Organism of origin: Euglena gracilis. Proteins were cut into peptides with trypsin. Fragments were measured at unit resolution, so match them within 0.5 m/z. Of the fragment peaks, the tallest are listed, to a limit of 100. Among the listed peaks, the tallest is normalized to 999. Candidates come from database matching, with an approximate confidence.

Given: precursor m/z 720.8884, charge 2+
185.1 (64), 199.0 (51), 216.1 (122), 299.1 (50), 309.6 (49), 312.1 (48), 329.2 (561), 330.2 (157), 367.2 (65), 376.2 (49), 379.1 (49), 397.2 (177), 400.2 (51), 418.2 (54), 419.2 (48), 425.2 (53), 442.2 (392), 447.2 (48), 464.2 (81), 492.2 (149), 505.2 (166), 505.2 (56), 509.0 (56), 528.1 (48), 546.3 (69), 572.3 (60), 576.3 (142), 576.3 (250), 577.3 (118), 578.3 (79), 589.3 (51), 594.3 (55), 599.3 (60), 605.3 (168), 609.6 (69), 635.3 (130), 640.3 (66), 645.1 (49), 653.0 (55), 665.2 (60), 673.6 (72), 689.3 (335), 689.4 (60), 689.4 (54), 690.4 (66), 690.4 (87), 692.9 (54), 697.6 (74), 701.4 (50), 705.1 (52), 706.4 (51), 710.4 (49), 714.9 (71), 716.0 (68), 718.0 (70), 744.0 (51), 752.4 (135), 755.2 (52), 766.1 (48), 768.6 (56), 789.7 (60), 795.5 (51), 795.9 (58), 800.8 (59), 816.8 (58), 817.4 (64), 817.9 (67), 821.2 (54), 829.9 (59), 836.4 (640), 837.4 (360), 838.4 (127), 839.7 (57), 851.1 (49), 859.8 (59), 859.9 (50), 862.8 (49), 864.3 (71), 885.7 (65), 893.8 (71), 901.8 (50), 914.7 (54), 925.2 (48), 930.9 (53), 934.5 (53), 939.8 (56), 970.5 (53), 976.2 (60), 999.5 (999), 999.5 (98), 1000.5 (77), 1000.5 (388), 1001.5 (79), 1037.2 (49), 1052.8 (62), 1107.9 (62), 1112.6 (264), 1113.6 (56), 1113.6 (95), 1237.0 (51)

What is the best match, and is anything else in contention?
{"TNLLYFIASWGR": 0.99}

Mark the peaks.
199.0 b2-NH3+; 216.1 b2+; 312.1 b3-NH3+; 329.2 b3+; 400.2 y3-H2O+; 418.2 y3+; 425.2 b4-NH3+; 442.2 b4+; 505.2 y4+; 576.3 y5+; 605.3 b5+; 689.3 y6+; 752.4 b6+; 836.4 y7+; 837.4 y7+ isotope; 999.5 y8+; 1112.6 y9+; 1113.6 y9+ isotope

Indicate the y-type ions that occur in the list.
y3, y4, y5, y6, y7, y8 and y9.

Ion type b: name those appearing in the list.
b2, b3, b4, b5 and b6.

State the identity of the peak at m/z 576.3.
m/z 576.3 = y5+; the last 5 residues (ASWGR), charge 1+.